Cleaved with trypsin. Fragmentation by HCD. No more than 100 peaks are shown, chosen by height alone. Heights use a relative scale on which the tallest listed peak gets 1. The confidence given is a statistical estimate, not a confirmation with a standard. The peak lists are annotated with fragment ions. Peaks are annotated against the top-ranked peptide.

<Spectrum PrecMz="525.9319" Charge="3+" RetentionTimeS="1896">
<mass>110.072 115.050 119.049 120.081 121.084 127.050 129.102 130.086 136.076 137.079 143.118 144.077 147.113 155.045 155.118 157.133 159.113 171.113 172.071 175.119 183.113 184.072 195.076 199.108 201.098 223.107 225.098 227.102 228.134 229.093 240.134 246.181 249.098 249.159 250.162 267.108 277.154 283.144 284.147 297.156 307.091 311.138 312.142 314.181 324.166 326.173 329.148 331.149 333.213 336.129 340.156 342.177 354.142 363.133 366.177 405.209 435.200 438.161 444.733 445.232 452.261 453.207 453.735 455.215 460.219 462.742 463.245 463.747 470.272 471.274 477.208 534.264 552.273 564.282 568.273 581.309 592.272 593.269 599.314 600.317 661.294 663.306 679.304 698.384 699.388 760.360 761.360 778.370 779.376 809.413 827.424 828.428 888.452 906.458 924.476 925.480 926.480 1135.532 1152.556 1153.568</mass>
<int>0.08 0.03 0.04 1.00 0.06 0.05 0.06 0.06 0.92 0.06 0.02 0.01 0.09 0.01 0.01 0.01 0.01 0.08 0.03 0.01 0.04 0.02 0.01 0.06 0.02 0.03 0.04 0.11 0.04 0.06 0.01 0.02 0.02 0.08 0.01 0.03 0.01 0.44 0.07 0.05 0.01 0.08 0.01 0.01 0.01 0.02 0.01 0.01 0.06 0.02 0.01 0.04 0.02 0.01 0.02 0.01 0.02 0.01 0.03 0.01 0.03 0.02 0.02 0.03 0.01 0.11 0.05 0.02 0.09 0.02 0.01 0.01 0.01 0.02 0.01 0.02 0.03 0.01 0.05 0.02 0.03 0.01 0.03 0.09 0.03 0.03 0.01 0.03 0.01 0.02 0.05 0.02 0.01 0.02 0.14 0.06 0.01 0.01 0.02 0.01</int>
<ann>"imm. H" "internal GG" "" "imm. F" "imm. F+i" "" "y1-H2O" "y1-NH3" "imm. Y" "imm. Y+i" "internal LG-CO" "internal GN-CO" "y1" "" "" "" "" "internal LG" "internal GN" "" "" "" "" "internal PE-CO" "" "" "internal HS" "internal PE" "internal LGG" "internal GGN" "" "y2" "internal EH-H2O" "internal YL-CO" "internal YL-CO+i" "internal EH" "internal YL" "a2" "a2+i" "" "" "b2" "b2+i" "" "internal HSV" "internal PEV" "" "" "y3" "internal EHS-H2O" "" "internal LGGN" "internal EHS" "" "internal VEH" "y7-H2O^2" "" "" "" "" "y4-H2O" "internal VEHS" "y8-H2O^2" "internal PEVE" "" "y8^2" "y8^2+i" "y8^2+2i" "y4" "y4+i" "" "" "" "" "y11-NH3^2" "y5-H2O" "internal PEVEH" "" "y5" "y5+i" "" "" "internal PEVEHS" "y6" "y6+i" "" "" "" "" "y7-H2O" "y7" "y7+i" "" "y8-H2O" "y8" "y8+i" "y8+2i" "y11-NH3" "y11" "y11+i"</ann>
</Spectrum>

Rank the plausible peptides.
FYLGGNPEVEHSVK
Match confidence: 0.99